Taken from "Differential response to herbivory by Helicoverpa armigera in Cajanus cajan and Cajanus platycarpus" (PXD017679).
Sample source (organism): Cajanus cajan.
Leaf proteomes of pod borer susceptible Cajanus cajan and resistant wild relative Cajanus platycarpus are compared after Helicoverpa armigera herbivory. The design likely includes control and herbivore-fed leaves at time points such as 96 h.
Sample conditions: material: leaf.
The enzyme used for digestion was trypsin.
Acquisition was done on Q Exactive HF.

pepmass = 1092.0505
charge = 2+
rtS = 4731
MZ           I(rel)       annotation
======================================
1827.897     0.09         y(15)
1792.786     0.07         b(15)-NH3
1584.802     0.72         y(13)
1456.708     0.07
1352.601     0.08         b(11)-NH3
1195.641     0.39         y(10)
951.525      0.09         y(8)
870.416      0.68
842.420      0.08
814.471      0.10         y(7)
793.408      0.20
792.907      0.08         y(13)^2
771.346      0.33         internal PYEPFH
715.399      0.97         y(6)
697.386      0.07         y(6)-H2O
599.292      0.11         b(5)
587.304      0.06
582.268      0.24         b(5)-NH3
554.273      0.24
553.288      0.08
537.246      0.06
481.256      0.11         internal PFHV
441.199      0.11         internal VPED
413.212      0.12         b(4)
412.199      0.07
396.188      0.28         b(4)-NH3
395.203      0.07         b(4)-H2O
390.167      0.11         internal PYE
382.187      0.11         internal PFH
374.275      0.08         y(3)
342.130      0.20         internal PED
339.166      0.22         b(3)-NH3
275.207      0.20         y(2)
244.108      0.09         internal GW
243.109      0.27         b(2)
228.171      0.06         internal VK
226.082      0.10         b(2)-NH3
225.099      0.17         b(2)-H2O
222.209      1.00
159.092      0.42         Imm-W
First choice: QNLGWPYEPFHVPEDVKK (0.99)
Elemental formula: C103H147N25O28
Calculated monoisotopic mass: 2182.0847 Da
Intensity explained: 71%
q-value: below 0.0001
Protein's organism: Cajanus cajan